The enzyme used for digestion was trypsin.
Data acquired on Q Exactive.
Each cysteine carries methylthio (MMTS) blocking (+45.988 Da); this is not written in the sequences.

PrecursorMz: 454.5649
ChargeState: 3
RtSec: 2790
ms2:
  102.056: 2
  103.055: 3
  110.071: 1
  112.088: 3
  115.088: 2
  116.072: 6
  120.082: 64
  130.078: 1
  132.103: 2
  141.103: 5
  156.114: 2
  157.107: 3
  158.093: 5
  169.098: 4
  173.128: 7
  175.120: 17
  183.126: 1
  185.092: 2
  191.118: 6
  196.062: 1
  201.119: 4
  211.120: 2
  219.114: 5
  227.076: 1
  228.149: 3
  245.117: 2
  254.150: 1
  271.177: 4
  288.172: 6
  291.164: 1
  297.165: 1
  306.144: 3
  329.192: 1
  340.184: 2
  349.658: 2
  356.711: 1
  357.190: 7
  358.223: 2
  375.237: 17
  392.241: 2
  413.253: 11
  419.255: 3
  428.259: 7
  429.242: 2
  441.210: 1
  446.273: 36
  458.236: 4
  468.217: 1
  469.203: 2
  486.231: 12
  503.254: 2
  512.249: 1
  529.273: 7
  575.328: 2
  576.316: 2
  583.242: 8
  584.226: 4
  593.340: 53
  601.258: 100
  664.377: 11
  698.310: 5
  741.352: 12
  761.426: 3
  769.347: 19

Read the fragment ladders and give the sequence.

Precursor neutral mass is 1360.673 Da (m/z 454.5649, charge state 3+).

From the C-terminus, the y series, with water plus one proton (19.018) as its origin:
y1 175.120: +156.102 = R
y3 375.237: +200.117 = a gap, perhaps L/I + S, or T + V
y4 446.273: +71.036 = A
y5 593.340: +147.067 = F
y6 664.377: +71.037 = A
y7 761.426: +97.049 = P
From the last y ion up to MH+: 600.25 = a gap, left open

Start at 1.007 (a proton) and follow the b series from the N-terminus:
b2 228.149: +227.142 = a gap, perhaps A + R, or L/I + N, or Q + V
b3 357.190: +129.041 = E
b4 486.231: +129.041 = E
b5 601.258: +115.027 = D
b6 698.310: +97.052 = P
b7 769.347: +71.037 = A

Together the steps give [gap 227.142]EEDPAFA[gap 200.117]R, with each open stretch written as its mass.

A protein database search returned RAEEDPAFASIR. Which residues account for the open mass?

227.142: RA, 227.138 by calculation
200.117: SI, 200.116 by calculation
Total: 1360.674 Da calculated, 1360.673 Da from the precursor.

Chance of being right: 99%
Peak annotations: 175.120 -> y1 | 375.237 -> y3 | 446.273 -> y4 | 593.340 -> y5 | 664.377 -> y6 | 761.426 -> y7 | 503.254 -> y9^2 | 228.149 -> b2 | 357.190 -> b3 | 486.231 -> b4 | 601.258 -> b5 | 698.310 -> b6 | 349.658 -> b6^2 | 769.347 -> b7 | 157.107 -> y1-H2O | 158.093 -> y1-NH3 | 271.177 -> y2-NH3 | 428.259 -> y4-H2O | 429.242 -> y4-NH3 | 575.328 -> y5-H2O | 576.316 -> y5-NH3 | 288.172 -> y5-H2O^2 | 211.120 -> b2-NH3 | 468.217 -> b4-H2O | 469.203 -> b4-NH3 | 583.242 -> b5-H2O | 584.226 -> b5-NH3 | 329.192 -> a3 | 458.236 -> a4 | 741.352 -> a7 | 141.103 -> internal PA-CO | 169.098 -> internal PA | 191.118 -> internal AF-CO | 219.114 -> internal AF | 306.144 -> internal FAS | 102.056 -> imm(E) | 112.088 -> imm(R-NH3) | 120.082 -> imm(F)